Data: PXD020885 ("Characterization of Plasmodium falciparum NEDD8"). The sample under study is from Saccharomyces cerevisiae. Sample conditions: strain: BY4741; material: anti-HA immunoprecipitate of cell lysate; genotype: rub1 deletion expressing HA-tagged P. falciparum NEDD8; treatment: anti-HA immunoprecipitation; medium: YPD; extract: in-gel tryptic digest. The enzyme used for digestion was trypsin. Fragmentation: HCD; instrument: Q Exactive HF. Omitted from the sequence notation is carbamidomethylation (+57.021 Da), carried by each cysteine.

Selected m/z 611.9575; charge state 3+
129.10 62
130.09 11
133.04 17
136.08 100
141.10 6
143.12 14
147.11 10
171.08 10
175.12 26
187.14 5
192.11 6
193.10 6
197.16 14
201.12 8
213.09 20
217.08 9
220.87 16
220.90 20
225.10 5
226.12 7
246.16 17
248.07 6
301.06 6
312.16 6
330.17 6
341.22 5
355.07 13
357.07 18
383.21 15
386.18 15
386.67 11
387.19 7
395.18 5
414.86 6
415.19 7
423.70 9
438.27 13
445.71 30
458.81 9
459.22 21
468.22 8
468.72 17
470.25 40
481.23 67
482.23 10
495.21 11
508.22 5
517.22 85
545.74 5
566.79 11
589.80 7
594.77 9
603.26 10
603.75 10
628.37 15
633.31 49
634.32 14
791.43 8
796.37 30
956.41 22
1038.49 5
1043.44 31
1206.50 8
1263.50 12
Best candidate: KITDLGYSCYYSHAR
Estimated probability: 0.99
Chemical formula: C81H120N22O25S
Calculated monoisotopic mass: 1832.8516 Da
Intensity explained: 38%
Bond coverage: 9 of 14
From protein: ATP-dependent RNA helicase DHH1 (DHH1, P39517)
Organism: Saccharomyces cerevisiae
Neutral mass: 1832.851 Da
Assigned peaks:
136.08  Imm-Y
633.31  y5
470.25  y4
1043.44  y8
796.37  y6
175.12  y1
956.41  y7
246.16  y2
133.04  Imm-C(cam)
628.37  b6
383.21  y3
603.75  y9^2
791.43  b7
1206.50  y9
387.19  int TDLG
192.11  y3^2
330.17  int ITD
312.16  int ITD-18
1038.49  b9